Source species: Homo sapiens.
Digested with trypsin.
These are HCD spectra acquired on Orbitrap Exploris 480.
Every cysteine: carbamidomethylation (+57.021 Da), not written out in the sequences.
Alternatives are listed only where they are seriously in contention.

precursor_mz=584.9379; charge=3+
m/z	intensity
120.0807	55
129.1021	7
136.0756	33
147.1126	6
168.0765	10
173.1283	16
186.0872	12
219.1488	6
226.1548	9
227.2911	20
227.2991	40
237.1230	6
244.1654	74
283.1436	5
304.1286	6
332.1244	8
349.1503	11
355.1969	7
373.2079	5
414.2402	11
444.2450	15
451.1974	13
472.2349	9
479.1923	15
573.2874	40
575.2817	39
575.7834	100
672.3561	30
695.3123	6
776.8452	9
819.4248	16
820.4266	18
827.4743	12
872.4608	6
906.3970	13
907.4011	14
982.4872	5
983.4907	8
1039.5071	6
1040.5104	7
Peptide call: SLYSM[+15.9949]IKN[+0.9840]DTSGEYK
Confidence in the match: 0.40
Observed mass: 1751.792 Da
Interpreted peaks: 129.10 -> y1-H2O; 136.08 -> Y immonium; 147.11 -> y1; 173.13 -> a2; 695.31 -> y12^2; 776.85 -> y13^2